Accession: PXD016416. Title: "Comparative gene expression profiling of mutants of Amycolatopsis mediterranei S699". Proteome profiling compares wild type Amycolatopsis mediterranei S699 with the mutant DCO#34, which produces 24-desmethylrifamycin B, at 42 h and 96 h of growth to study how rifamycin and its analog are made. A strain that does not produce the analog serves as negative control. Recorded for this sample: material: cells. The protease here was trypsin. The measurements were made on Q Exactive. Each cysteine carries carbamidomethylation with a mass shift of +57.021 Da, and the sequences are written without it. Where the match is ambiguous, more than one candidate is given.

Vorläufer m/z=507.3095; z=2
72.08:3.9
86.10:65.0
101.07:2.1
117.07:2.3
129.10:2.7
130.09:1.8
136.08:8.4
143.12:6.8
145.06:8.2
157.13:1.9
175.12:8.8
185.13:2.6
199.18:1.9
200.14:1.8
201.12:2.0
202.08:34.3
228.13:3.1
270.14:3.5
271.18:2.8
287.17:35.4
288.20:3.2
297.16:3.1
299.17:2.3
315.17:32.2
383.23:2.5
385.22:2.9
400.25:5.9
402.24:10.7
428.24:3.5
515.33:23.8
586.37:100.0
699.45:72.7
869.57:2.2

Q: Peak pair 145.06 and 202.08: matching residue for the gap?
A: The match is glycine (G): gap 57.02, residue mass 57.02.

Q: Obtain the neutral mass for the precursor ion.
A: The m/z less the proton mass (1.00728), all multiplied by 2, is 1012.604 Da.

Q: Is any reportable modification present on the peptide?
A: Negative.

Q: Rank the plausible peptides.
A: SGGLIAINLR
Assignment confidence: 0.99
Close rivals: none in contention

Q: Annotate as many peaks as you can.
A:
86.10  immonium L/I
117.07  a2+
145.06  b2+
157.13  internal-IA-CO
175.12  y1+
185.13  internal-IA
200.14  internal-IN-CO
202.08  b3+
228.13  internal-IN
271.18  y2-NH3+
287.17  a4+
288.20  y2+
297.16  b4-H2O+
299.17  internal-AIN
315.17  b4+
385.22  y3-NH3+
400.25  a5+
402.24  y3+
428.24  b5+
515.33  y4+
586.37  y5+
699.45  y6+

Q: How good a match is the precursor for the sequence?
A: From the calculated m/z, 507.3087, an error of +1.5 ppm follows.

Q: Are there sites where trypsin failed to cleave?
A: No site was missed.